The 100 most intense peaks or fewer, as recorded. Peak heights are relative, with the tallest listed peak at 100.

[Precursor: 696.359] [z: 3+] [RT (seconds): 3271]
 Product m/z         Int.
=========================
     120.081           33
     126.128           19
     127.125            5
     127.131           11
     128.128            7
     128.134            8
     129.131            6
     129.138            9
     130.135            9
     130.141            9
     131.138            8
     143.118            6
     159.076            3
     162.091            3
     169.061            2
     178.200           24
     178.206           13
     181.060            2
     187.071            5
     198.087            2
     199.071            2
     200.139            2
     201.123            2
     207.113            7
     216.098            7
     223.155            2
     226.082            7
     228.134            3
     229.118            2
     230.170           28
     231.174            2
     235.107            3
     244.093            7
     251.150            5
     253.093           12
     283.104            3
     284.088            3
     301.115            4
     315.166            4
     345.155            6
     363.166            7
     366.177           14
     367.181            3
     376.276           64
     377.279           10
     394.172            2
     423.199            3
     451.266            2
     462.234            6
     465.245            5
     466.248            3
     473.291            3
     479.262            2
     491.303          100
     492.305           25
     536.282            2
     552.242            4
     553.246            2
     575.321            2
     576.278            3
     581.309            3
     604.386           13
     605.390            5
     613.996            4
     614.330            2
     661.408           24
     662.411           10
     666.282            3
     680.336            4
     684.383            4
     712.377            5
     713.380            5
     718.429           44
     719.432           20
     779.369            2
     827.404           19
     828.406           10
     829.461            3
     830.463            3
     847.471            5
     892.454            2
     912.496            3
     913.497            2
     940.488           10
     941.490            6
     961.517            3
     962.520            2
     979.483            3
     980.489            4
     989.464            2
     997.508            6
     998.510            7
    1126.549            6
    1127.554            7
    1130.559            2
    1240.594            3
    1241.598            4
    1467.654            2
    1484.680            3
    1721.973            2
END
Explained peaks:
| m/z | ion |
|---|---|
| 120.081 | immonium F |
| 126.128 | tag reporter |
| 127.125 | tag reporter |
| 127.131 | tag reporter |
| 128.128 | tag reporter |
| 128.134 | tag reporter |
| 129.131 | tag reporter |
| 129.138 | tag reporter |
| 130.135 | tag reporter |
| 130.141 | tag reporter |
| 131.138 | tag reporter |
| 159.076 | GE-CO internal |
| 169.061 | GE-H2O internal |
| 187.071 | GE internal |
| 198.087 | SQ-H2O internal |
| 200.139 | QV-CO internal |
| 201.123 | DI-CO internal |
| 207.113 | a2 |
| 216.098 | SQ internal |
| 223.155 | LH-CO internal |
| 226.082 | EN-H2O internal |
| 228.134 | QV internal |
| 229.118 | DI internal |
| 230.170 | intact tag |
| 231.174 | intact tag+i |
| 235.107 | b2 |
| 244.093 | EN internal |
| 251.150 | LH internal |
| 253.093 | HD internal |
| 283.104 | GEN-H2O internal |
| 301.115 | GEN internal |
| 315.166 | SQV internal |
| 345.155 | b3-H2O |
| 363.166 | b3 |
| 366.177 | LHD internal |
| 367.181 | LHD internal+i |
| 376.276 | y1 |
| 377.279 | y1+i |
| 423.199 | HDIG internal |
| 462.234 | b4 |
| 465.245 | VLHD internal |
| 466.248 | VLHD internal+i |
| 473.291 | y2-H2O |
| 479.262 | LHDI internal |
| 491.303 | y2 |
| 492.305 | y2+i |
| 575.321 | b5 |
| 604.386 | y3 |
| 605.390 | y3+i |
| 661.408 | y4 |
| 662.411 | y4+i |
| 684.383 | a6 |
| 712.377 | b6 |
| 718.429 | y5 |
| 719.432 | y5+i |
| 827.404 | b7 |
| 828.406 | b7+i |
| 829.461 | y6-H2O |
| 830.463 | y6-H2O+i |
| 847.471 | y6 |
| 912.496 | a8 |
| 913.497 | a8+i |
| 940.488 | b8 |
| 941.490 | b8+i |
| 961.517 | y7 |
| 962.520 | y7+i |
| 980.489 | b9-NH3 |
| 997.508 | b9 |
| 998.510 | b9+i |
| 1126.549 | b10 |
| 1127.554 | b10+i |
| 1130.559 | y9-NH3 |
| 1240.594 | b11 |
| 1241.598 | b11+i |
Proposed sequence: FSQVLHDIGENEGGIDK(+229.16)
P(correct): 99%
Monoisotopic mass: 2086.0534 Da
Matched intensity: 87%
Bonds covered: 15 of 16
Neutral mass: 2086.055 Da
Order not shown by the fragments: F1-S2

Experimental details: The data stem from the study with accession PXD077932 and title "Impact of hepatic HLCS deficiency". Species of origin: Mus musculus. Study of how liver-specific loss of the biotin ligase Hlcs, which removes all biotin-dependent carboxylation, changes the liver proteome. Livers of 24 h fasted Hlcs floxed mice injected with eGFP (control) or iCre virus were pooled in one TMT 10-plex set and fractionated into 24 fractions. Conditions of this sample: run type: fraction series; material: liver; genotype: Hlcs floxed; time: 24 h fasted; tmt mix: eGFP-injected control and iCre-injected Hlcs liver knockout; fraction: 19. The digesting enzyme was trypsin. Instrument and fragmentation method: Orbitrap Fusion Lumos, HCD.